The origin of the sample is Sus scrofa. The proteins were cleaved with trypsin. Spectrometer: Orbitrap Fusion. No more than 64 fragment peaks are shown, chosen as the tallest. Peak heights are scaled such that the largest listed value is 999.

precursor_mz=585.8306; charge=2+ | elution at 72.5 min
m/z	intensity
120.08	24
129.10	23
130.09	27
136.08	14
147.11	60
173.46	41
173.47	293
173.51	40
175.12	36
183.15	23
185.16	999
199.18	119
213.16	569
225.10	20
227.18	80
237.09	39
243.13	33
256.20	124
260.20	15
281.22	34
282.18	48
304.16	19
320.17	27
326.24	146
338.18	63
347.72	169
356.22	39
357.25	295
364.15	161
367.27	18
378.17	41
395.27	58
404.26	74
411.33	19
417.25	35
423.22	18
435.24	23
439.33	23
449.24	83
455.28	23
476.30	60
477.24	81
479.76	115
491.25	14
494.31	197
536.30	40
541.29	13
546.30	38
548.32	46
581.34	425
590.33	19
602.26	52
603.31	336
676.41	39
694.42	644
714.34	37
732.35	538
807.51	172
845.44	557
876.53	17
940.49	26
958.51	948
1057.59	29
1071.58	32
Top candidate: VIC(+47.98)ILSHPIK (confidence 0.90)
Modifications: trioxidation on C3 | Elemental formula: C52H91N13O15S | Calculated mass: 1169.6478 Da | Matched intensity: 67% | Cleavages seen: 9 of 9 | Observed mass: 1169.647 Da | Residues whose order the peaks leave open: none
Fragment ions:
120.08	24	n/a
129.10	23	y1-H2O
130.09	27	y1-NH3
136.08	14	n/a
147.11	60	y1
173.46	41	n/a
173.47	293	n/a
173.51	40	n/a
175.12	36	n/a
183.15	23	n/a
185.16	999	a2
199.18	119	int IL-CO
213.16	569	b2
225.10	20	int SH
227.18	80	int IL
237.09	39	n/a
243.13	33	n/a
256.20	124	n/a
260.20	15	y2
281.22	34	n/a
282.18	48	n/a
304.16	19	n/a
320.17	27	int LSH-H2O
326.24	146	n/a
338.18	63	int LSH
347.72	169	y6 2+
356.22	39	n/a
357.25	295	y3
364.15	161	b3
367.27	18	n/a
378.17	41	int IC(+47.98)I
395.27	58	n/a
404.26	74	y7 2+
411.33	19	n/a
417.25	35	n/a
423.22	18	n/a
435.24	23	int LSHP
439.33	23	n/a
449.24	83	a4
455.28	23	n/a
476.30	60	y4-H2O
477.24	81	b4
479.76	115	y8 2+
491.25	14	int IC(+47.98)IL
494.31	197	y4
536.30	40	y9 2+
541.29	13	n/a
546.30	38	n/a
548.32	46	n/a
581.34	425	y5
590.33	19	b5
602.26	52	n/a
603.31	336	n/a
676.41	39	y6-H2O
694.42	644	y6
714.34	37	n/a
732.35	538	n/a
807.51	172	y7
845.44	557	n/a
876.53	17	n/a
940.49	26	y8-H2O
958.51	948	y8
1057.59	29	n/a
1071.58	32	y9